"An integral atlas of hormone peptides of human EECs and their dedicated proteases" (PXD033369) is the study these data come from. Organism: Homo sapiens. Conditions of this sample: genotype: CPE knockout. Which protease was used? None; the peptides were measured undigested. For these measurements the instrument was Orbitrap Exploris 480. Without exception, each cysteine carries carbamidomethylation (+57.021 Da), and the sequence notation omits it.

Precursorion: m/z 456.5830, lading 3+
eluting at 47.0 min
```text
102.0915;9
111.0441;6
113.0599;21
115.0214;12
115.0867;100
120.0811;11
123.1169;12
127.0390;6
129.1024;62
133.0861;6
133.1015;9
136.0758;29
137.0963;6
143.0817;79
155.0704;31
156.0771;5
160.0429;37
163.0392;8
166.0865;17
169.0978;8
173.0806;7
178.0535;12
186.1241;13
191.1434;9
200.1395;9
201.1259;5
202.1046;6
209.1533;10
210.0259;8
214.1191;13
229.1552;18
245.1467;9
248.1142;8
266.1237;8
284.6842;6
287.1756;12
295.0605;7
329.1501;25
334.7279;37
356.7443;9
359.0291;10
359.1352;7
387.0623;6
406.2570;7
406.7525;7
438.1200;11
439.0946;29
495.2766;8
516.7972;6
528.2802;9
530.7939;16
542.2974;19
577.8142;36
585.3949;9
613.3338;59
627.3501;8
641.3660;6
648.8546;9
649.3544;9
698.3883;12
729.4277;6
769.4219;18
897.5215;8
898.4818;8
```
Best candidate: AAAAGKQELAKYF 99%
PTMs: none
Elemental formula: C63H98N16O18
Calculated mass: 1366.7245 Da
Share of listed intensity explained: 43%
Protein match: Somatostatin (SST, P61278)
Location: 40-52
Measured neutral mass: 1366.727 Da
Stretches of unproven order: G5-E8, A10-K11
Peaks accounted for:
m/z 166.0865: y_1
m/z 329.1501: y_2
m/z 528.2802: y_4
m/z 641.3660: y_5
m/z 542.2974: y_9^2+
m/z 577.8142: y_10^2+
m/z 613.3338: y_11^2+
m/z 648.8546: y_12^2+
m/z 143.0817: b_2
m/z 214.1191: b_3
m/z 115.0867: a_2
m/z 186.1241: a_3
m/z 200.1395: internal-AK
m/z 120.0811: imm F
m/z 136.0758: imm Y
m/z 649.3544: y_12^2+ isotope